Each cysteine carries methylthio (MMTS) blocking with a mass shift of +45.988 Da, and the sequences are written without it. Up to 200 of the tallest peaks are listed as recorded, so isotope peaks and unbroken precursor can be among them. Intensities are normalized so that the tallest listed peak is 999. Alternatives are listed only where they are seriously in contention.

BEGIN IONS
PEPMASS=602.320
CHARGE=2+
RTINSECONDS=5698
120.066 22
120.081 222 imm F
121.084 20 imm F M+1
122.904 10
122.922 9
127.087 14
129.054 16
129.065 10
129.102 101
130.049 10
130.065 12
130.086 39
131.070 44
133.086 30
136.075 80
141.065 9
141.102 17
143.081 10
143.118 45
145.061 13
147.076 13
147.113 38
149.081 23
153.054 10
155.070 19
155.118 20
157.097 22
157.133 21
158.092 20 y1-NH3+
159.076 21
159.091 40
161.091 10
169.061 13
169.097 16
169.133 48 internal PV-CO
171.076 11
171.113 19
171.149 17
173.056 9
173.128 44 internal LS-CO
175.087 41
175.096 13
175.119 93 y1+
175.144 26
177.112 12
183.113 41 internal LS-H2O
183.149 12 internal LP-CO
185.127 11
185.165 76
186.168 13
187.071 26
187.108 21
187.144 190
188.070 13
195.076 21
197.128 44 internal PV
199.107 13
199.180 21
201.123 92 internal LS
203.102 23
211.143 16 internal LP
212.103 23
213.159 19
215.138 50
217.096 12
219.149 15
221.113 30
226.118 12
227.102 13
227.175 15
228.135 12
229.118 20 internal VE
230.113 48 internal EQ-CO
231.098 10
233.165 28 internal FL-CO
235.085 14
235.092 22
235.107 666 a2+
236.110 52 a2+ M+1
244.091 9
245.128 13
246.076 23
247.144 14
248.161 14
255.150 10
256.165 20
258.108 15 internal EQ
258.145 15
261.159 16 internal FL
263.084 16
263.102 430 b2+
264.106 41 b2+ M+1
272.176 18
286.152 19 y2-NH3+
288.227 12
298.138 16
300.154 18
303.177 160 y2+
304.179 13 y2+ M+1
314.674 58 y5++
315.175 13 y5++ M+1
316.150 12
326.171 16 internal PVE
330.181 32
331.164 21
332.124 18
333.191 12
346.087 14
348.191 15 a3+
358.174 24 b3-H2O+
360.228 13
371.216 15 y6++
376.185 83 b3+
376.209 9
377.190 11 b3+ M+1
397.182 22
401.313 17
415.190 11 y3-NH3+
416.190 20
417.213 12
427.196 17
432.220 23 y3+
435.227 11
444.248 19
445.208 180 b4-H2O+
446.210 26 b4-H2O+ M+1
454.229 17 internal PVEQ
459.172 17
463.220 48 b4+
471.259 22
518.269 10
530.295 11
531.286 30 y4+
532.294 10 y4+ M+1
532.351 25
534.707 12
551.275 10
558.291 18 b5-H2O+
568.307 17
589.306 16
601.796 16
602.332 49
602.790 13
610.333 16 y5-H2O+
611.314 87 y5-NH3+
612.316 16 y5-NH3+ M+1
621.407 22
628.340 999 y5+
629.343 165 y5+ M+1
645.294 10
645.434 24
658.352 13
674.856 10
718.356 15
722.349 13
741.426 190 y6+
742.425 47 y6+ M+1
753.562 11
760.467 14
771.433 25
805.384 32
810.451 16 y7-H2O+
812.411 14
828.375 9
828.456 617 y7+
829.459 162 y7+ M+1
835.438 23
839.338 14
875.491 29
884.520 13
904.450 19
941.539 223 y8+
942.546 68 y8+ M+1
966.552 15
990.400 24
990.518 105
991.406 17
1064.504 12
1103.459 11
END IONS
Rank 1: DFLSLPVEQR (very strong)
Theoretical neutral mass: 1202.6295 Da; Share of listed intensity explained: 66%; Backbone bonds with an ion: 8 of 9; Observed mass: 1202.625 Da; Order not fixed by the main ion series: D1-F2

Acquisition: Organism(s): Marchantia polymorpha. Digestion: trypsin. Data were collected with HCD fragmentation on Orbitrap Exploris 480.